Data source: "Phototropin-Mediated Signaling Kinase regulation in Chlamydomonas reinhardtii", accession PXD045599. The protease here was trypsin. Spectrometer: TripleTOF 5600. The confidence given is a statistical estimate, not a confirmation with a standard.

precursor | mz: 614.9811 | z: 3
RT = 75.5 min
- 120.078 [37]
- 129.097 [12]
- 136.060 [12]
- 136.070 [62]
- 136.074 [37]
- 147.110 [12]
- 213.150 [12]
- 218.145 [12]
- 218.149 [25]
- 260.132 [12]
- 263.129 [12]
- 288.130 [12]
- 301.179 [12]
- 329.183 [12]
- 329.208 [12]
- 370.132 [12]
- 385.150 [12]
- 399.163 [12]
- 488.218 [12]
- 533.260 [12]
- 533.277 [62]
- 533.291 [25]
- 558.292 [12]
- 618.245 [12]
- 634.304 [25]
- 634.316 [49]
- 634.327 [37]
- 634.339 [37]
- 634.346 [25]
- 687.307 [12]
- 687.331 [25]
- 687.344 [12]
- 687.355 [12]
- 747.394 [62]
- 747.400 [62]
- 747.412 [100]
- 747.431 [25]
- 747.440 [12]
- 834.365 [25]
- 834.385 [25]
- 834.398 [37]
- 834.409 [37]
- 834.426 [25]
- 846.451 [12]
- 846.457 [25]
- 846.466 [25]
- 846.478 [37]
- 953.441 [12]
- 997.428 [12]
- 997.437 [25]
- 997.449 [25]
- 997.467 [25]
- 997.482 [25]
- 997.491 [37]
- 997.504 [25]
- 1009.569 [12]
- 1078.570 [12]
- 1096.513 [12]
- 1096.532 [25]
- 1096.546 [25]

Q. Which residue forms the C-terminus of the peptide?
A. K (lysine).

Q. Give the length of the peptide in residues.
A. The peptide is 15 residues long.

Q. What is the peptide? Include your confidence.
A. KAQTEEFYVITWEAK, 0.99

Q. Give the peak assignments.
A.
mz,ion
136.074,immonium Y
147.110,y1
218.149,y2
329.183,y3-H2O
533.277,y4
558.292,b5
634.316,y5
634.327,y10-H2O++
687.331,b6
747.400,y6
834.398,b7
846.466,y7
997.467,b8
1096.532,b9

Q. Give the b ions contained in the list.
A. b5, b6, b7, b8 and b9.

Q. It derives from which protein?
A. Photosystem I reaction center subunit II, chloroplastic (psaD, Q39615), residues 77 to 91.

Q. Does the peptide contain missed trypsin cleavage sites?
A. 1 (after K1).

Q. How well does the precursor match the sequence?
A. Error in ppm: +0.8 (calculated m/z 614.9806).